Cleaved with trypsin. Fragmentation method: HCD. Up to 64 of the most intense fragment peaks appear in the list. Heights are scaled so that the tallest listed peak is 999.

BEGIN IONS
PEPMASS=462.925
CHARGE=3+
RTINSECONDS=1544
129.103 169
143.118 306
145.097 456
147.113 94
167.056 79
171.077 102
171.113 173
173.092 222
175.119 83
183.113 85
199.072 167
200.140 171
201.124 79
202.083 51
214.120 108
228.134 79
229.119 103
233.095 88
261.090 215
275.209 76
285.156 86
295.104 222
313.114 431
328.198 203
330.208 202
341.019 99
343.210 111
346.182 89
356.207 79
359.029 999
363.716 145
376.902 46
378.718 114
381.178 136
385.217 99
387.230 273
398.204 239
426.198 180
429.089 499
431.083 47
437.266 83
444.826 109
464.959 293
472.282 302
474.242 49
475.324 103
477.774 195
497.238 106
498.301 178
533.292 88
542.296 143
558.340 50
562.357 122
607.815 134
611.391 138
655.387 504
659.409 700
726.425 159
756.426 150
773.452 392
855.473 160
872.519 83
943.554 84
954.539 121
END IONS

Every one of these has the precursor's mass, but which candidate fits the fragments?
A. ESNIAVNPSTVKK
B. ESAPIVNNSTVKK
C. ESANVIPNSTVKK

(A)

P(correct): 0.99
Peak annotations:
* 129.10 = y1-H2O
* 147.11 = y1
* 199.07 = b2-H2O
* 275.21 = y2
* 285.16 = internal AVN
* 313.11 = b3-H2O
* 330.21 = y6++
* 378.72 = y7-NH3++
* 387.23 = y7++
* 398.20 = internal VNPS
* 426.20 = b4-H2O
* 472.28 = y9++
* 475.32 = y4
* 497.24 = b5-H2O
* 562.36 = y5
* 659.41 = y6
* 756.43 = y7-NH3
* 773.45 = y7
* 872.52 = y8
* 943.55 = y9